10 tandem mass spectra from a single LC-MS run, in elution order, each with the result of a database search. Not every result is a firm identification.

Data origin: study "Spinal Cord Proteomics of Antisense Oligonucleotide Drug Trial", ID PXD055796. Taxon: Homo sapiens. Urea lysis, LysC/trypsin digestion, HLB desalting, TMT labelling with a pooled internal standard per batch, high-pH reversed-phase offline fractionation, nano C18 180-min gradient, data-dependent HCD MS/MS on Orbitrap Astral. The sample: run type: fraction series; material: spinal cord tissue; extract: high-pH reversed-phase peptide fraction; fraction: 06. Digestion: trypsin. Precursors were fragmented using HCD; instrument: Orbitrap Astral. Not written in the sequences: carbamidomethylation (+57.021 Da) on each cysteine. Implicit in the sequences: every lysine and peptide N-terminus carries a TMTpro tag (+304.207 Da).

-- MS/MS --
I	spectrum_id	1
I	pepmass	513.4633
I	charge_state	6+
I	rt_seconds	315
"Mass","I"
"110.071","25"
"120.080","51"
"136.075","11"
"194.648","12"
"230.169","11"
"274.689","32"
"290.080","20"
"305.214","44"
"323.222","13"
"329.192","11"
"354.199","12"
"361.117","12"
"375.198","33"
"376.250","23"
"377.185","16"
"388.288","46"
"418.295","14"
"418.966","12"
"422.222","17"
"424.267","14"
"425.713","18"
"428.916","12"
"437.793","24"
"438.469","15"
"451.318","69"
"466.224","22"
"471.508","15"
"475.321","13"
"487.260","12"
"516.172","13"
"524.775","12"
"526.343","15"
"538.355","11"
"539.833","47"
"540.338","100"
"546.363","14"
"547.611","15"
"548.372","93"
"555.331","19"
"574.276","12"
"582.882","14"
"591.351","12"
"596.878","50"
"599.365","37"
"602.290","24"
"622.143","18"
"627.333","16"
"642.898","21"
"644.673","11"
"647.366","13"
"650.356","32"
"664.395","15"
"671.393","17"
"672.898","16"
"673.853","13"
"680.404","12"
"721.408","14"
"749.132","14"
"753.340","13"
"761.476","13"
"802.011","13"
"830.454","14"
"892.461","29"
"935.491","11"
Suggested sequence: AVGDKLPECEAVCGKPK picked at isotope +1
P(correct): 0.99
Assigned peaks:
  274.689 y2^2+
  305.214 cleaved tag
  361.117 internal CEA
  376.250 b1
  451.318 y1
  475.321 b2
  516.172 internal PECE
  540.338 b5^2+
  548.372 y2
  596.878 b6^2+
  599.365 y5^2+
  647.366 b4
  650.356 internal CGK

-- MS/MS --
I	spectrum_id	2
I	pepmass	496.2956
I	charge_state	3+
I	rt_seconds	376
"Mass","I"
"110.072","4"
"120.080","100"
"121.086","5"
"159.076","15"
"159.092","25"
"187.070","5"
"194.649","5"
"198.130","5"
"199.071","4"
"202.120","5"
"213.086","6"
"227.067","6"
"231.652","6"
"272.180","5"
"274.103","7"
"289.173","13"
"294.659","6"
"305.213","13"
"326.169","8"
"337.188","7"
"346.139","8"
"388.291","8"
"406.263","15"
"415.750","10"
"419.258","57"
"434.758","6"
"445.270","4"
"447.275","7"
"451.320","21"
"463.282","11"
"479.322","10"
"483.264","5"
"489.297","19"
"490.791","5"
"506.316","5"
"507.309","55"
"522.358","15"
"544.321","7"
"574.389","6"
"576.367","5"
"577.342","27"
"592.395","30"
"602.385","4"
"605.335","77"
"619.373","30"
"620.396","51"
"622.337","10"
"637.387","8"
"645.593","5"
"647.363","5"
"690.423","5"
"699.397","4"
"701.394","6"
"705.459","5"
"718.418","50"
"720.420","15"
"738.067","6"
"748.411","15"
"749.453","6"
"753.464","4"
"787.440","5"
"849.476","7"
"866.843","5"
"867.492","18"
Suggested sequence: TTIFTD[Dehydrated]AK
P(correct): 0.55
Alternative assignments: TTIFT[Dehydrated]DAK 0.35
The doubt is over which residue is modified.
Assigned peaks, taking the likeliest candidate:
  120.080 imm. F
  199.071 internal TD[Dehydrated]
  305.213 cleaved tag
  346.139 internal FTD[Dehydrated]
  406.263 b1
  451.320 y1
  479.322 a2
  489.297 b2-H2O
  490.791 y6^2+
  507.309 b2
  522.358 y2
  592.395 a3
  602.385 b3-H2O
  619.373 y3
  620.396 b3
  720.420 y4
  749.453 b4-H2O
  849.476 y5-H2O
  867.492 y5

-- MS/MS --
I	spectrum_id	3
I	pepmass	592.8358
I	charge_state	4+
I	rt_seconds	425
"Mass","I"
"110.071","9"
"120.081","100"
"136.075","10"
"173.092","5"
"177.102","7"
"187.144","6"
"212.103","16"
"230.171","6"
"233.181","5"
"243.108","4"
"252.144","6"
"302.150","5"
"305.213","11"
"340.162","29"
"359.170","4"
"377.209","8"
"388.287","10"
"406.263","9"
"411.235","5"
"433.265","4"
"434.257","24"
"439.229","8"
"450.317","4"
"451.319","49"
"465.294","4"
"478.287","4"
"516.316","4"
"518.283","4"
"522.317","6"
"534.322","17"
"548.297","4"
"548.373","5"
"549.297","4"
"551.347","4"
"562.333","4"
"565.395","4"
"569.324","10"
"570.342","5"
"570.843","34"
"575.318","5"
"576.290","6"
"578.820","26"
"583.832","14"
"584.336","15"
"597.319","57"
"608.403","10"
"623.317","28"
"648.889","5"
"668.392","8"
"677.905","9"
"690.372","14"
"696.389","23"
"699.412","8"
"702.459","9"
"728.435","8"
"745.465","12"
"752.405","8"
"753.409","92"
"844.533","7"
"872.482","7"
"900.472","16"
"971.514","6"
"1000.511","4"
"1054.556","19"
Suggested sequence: EYVGFATLPNQVHR[Deamidated]K
P(correct): 0.90
Assigned peaks:
  110.071 imm. H
  120.081 imm. F
  136.075 imm. Y
  173.092 internal AT
  212.103 internal PN
  243.108 internal NQ
  305.213 cleaved tag
  340.162 internal PNQ
  406.263 a1
  434.257 b1
  439.229 internal PNQV
  451.319 y1
  478.287 y5-NH3^2+
  569.324 a2
  576.290 internal PNQVH
  583.832 y7-NH3^2+
  584.336 y7-NH3^2+ M+1
  597.319 b2
  608.403 y2
  648.889 y8^2+
  668.392 a3
  696.389 b3
  699.412 y9^2+
  728.435 y3-NH3
  745.465 y3
  753.409 b4
  844.533 y4
  872.482 a5
  900.472 b5
  971.514 b6
  1054.556 b7-H2O

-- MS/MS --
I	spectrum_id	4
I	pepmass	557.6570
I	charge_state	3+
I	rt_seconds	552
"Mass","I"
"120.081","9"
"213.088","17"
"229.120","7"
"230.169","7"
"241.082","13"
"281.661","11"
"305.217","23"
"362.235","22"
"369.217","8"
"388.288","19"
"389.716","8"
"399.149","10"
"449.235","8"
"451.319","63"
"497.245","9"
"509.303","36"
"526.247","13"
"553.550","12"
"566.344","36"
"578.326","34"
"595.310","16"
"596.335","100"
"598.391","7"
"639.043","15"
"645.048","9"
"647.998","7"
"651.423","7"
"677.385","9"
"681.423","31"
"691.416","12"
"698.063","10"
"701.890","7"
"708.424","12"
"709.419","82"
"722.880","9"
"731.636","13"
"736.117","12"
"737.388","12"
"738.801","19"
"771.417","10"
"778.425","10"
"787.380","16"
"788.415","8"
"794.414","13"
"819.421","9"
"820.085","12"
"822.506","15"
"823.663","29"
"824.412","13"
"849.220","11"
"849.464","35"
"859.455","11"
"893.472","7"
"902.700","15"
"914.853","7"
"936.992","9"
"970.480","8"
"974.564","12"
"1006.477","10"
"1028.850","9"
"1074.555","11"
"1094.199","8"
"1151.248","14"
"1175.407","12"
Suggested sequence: GFSLLAT[Dehydrated]EDK
P(correct): 0.60
Alternative assignments: GFSLLATE[Dehydrated]DK 0.30
The doubt is over which residue is modified.
Assigned peaks, taking the likeliest candidate:
  120.081 imm. F
  213.088 internal T[Dehydrated]E
  362.235 b1
  389.716 y4^2+
  399.149 internal AT[Dehydrated]ED
  451.319 y1
  509.303 b2
  566.344 y2
  578.326 b3-H2O
  596.335 b3
  681.423 a4
  709.419 b4
  778.425 y4
  822.506 b5
  849.464 y5

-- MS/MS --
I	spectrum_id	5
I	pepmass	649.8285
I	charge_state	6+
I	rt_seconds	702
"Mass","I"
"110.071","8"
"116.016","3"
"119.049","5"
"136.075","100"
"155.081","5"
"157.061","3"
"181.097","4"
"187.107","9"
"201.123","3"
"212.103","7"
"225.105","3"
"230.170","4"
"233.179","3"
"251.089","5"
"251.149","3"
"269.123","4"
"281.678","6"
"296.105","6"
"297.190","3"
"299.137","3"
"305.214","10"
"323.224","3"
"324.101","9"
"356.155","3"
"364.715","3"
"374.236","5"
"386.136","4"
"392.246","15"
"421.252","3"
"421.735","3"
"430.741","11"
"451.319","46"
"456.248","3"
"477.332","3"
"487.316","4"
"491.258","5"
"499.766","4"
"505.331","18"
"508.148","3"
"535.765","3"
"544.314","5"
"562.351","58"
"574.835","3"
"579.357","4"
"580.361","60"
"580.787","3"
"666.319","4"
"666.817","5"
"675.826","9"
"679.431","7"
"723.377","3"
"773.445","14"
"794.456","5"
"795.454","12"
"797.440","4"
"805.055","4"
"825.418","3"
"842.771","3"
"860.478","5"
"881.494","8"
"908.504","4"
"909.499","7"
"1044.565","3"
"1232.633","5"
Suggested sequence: SLGPNSCSANGPGLYLIHGPNLYCYSDVEK picked at isotope +3
P(correct): 0.80
Alternative assignments: SLGPNSCSAN[Deamidated]GPGLYLIHGPNLYCYSDVEK picked at isotope +2 0.05
The extra dalton could be deamidation or an isotope peak.
Assigned peaks, taking the likeliest candidate:
  110.071 imm. H
  136.075 imm. Y
  155.081 internal GP
  212.103 internal PN
  251.149 internal IH
  269.123 internal GPN
  281.678 y2-H2O^2+
  296.105 internal YC-CO
  305.214 cleaved tag
  324.101 internal YC
  356.155 internal GPNS
  392.246 b1
  421.252 internal LIHG
  451.319 y1
  477.332 a2
  487.316 b2-H2O
  505.331 b2
  544.314 internal PGLYL
  562.351 b3
  580.361 y2
  679.431 y3
  773.445 b5
  794.456 y4
  795.454 y4 M+1
  860.478 b6
  881.494 y5

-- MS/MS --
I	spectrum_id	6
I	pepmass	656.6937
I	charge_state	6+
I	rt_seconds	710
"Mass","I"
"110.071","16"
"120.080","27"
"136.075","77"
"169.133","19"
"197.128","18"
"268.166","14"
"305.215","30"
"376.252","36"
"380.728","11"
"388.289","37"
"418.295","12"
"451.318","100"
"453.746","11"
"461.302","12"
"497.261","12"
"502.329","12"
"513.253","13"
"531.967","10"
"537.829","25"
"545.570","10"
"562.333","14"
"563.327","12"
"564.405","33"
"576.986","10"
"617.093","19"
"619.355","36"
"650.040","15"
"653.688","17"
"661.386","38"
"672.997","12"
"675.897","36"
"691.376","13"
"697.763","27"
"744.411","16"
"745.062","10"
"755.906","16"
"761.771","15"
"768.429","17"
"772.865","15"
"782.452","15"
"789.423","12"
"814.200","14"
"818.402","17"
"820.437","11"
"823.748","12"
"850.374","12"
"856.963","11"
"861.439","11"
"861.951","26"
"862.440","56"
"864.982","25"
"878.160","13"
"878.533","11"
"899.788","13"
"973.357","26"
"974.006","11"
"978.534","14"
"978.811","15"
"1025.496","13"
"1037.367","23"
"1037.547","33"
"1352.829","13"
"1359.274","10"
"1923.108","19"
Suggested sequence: AWEGNYLASKPDTPQTSGTFVPVANELK picked at isotope +2
P(correct): 0.90
Assigned peaks:
  120.080 imm. F
  136.075 imm. Y
  268.166 internal PVA
  305.215 cleaved tag
  376.252 b1
  451.318 y1
  537.829 y7^2+
  562.333 b2
  564.405 y2
  691.376 b3
  862.440 b5
  864.982 b10^2+
  878.533 y5
  1025.496 b6

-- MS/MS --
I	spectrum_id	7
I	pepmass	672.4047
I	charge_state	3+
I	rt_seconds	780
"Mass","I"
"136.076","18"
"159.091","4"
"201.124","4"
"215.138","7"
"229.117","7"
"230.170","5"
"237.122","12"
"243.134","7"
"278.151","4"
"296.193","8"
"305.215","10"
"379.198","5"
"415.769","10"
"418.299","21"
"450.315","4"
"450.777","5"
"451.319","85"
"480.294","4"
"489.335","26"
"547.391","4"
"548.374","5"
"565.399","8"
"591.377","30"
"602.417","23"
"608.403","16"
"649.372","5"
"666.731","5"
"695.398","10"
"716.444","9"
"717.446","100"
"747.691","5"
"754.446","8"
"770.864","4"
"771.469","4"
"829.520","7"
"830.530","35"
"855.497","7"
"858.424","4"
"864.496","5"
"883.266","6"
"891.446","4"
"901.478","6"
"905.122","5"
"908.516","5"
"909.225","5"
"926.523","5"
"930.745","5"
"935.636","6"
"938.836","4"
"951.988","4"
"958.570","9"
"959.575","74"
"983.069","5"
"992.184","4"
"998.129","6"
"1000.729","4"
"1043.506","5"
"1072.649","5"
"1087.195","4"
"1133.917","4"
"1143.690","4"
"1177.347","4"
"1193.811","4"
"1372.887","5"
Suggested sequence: LALDIEIATYR[Deamidated]K
P(correct): 0.90
Assigned peaks:
  136.076 imm. Y
  201.124 internal LD-CO
  215.138 internal IE-CO
  229.117 internal LD
  243.134 internal IE
  296.193 y2-NH3^2+
  305.215 cleaved tag
  418.299 b1
  451.319 y1
  489.335 b2
  591.377 y2-NH3
  602.417 b3
  608.403 y2
  666.731 p-NH3^3+
  717.446 b4
  754.446 y3-NH3
  771.469 y3
  830.530 b5
  855.497 y4-NH3
  926.523 y5-NH3
  959.575 b6
  1072.649 b7
  1143.690 b8

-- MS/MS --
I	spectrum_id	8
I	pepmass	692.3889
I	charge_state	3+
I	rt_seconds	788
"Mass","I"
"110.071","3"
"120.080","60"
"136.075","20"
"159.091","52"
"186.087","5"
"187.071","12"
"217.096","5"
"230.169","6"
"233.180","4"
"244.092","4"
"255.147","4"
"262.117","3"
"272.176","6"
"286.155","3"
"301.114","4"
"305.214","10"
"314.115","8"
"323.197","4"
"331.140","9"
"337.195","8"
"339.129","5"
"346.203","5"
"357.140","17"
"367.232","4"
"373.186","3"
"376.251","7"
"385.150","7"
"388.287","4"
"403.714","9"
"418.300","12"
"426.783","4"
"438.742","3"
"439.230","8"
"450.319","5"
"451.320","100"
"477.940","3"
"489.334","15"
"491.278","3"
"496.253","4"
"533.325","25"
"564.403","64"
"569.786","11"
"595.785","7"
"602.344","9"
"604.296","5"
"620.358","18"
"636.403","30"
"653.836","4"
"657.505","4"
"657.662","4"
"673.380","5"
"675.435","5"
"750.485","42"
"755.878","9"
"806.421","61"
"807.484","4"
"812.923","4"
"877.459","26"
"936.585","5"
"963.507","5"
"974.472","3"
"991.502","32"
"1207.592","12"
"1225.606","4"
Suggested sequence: LDSADANFSVWIK picked at isotope +1
P(correct): 0.99
Assigned peaks:
  120.080 imm. F
  159.091 imm. W
  186.087 internal AN
  187.071 internal AD
  262.117 internal NF
  286.155 internal VW
  301.114 internal DAN
  305.214 cleaved tag
  367.232 y3-NH3^2+
  373.186 internal SVW
  418.300 b1
  451.320 y1
  533.325 b2
  564.403 y2
  602.344 b3-H2O
  620.358 b3
  673.380 b4-H2O
  750.485 y3
  806.421 b5
  877.459 b6
  936.585 y5
  963.507 a7
  974.472 b7-NH3
  991.502 b7
  1207.592 b9-H2O
  1225.606 b9

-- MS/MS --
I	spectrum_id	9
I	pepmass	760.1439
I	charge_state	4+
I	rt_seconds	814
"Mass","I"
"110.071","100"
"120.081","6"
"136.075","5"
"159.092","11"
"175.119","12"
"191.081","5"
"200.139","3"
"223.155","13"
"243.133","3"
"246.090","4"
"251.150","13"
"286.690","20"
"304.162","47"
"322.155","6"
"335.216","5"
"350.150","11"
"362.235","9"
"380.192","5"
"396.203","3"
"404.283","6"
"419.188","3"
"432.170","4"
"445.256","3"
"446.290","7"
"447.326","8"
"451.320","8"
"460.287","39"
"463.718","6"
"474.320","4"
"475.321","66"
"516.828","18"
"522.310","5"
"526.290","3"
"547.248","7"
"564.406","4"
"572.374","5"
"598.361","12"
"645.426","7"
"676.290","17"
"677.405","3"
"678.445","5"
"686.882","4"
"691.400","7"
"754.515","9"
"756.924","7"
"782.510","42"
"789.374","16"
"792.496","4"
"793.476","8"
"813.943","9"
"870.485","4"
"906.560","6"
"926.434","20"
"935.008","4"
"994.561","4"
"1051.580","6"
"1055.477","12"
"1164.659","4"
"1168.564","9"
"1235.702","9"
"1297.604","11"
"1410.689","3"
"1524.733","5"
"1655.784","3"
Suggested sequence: GLPPLHIYWMNIELEHIEQDER picked at isotope +1
P(correct): 0.99
Assigned peaks:
  110.071 imm. H
  136.075 imm. Y
  159.092 imm. W
  175.119 y1
  223.155 internal LH-CO
  243.133 internal IE
  246.090 internal MN
  251.150 internal LH
  304.162 y2
  322.155 internal YW-CO
  350.150 internal YW
  362.235 b1
  380.192 internal LEH
  419.188 y3
  432.170 internal WMN
  445.256 internal PPLH
  447.326 a2
  460.287 b6^2+
  463.718 y7^2+
  475.321 b2
  516.828 b7^2+
  547.248 y4
  572.374 b3
  598.361 b8^2+
  676.290 y5
  691.400 b9^2+
  754.515 a5
  756.924 b10^2+
  782.510 b5
  789.374 y6
  813.943 b11^2+
  870.485 b12^2+
  926.434 y7
  935.008 b13^2+
  1055.477 y8
  1168.564 y9
  1297.604 y10
  1410.689 y11
  1524.733 y12
  1655.784 y13

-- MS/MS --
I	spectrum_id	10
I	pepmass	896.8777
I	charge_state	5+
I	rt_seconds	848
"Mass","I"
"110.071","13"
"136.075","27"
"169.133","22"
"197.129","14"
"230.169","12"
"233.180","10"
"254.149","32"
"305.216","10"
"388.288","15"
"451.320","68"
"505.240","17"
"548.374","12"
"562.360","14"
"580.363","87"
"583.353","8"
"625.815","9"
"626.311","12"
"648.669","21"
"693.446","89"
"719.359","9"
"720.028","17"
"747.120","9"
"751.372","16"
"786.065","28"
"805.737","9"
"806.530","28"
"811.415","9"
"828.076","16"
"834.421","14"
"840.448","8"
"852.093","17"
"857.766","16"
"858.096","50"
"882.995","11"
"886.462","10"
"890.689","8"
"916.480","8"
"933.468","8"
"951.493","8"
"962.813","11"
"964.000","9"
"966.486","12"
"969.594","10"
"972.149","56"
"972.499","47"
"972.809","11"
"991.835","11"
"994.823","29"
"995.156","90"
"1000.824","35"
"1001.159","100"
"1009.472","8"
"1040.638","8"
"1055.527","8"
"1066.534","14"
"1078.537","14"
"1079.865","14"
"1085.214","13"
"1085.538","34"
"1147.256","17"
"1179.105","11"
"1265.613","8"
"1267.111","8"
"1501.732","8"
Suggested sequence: ESGYMHIQCTKPDTVGSALNDSPVGLAAYILEK picked at isotope +3
P(correct): 0.90
Assigned peaks:
  110.071 imm. H
  136.075 imm. Y
  169.133 internal PV-CO
  197.129 internal PV
  254.149 internal PVG
  305.216 cleaved tag
  451.320 y1
  505.240 b6^2+
  580.363 y2
  625.815 b8^2+
  626.311 b8^2+ M+1
  648.669 b11^3+
  693.446 y3
  719.359 b13^3+
  786.065 b15^3+
  806.530 y4
  857.766 b18^3+
  858.096 b18^3+ M+1
  933.468 b20^3+
  969.594 y5
  972.499 b11^2+
  1000.824 b22^3+
  1001.159 b22^3+ M+1
  1009.472 b6
  1040.638 y6
  1078.537 b13^2+
  1085.214 b25^3+